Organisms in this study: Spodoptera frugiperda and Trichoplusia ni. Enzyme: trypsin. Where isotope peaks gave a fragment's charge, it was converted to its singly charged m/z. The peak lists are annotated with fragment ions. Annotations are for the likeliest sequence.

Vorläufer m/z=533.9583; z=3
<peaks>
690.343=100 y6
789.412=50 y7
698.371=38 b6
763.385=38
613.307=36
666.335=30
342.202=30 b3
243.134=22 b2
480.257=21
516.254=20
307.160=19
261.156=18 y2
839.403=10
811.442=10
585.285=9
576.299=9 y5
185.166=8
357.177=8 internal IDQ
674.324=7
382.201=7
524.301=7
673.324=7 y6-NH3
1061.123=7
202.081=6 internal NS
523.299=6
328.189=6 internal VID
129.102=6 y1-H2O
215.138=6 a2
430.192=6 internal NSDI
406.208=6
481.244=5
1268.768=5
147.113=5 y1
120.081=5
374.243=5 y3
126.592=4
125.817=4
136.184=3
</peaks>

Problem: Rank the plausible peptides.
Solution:
1. IEVIDQLVNSDINK (confidence 0.99)

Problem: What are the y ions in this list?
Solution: y1, y2, y3, y5, y6 and y7.

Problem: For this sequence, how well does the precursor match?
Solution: Calculation gives m/z 533.9578, hence an error of +0.9 ppm.

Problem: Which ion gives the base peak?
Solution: The peak at m/z 690.343 is assigned to y6, which represents the last 6 residues (NSDINK), charge 1+.

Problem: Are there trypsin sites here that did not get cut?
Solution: Zero.